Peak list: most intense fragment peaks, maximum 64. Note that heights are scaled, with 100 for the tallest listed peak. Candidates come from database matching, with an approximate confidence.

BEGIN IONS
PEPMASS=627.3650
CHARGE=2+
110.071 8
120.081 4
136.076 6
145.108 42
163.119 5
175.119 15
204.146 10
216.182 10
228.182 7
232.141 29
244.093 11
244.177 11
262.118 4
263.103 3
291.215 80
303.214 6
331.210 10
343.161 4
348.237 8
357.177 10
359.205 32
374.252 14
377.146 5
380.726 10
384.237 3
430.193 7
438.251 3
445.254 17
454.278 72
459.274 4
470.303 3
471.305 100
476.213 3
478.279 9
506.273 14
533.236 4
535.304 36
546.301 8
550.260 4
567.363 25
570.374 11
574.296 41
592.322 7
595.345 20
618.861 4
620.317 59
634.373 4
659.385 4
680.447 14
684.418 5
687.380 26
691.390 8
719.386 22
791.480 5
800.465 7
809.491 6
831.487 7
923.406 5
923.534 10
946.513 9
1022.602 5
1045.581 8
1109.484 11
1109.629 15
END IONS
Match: (itraq4)-SVNELIYK(itraq4)
Reliability: high
PTMs: an iTRAQ 4-plex tag on the N-terminus and an iTRAQ 4-plex tag on K8; Precursor error: -9.3 ppm; Matched intensity: 46%; Bond coverage: 7 of 7; Source protein: Large ribosomal subunit protein uL30 (Rpl7, P14148); Residues: 171-178; Organism: Mus musculus
Peak labels: imm Y at 136.08, cleaved tag at 145.11, a1 at 204.15, b1 at 232.14, y1 at 291.22, a2 at 303.21, b2 at 331.21, int. VNE at 343.16, int. NEL at 357.18, b3 at 445.25, y2 at 454.28, a4 at 546.30, y3 at 567.36, b4 at 574.30, precursor-17(2+) at 618.86, a5 at 659.39, y4 at 680.45, b5 at 687.38, y5-18 at 791.48, b6 at 800.47, y5 at 809.49, y6 at 923.53, y7 at 1022.60

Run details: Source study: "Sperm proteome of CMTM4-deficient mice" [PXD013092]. Source organism: Mus musculus. Sample details: material: sperm; itraq mix: Cmtm4 knockout and wild type. The digestion used trypsin. Spectra from Q Exactive.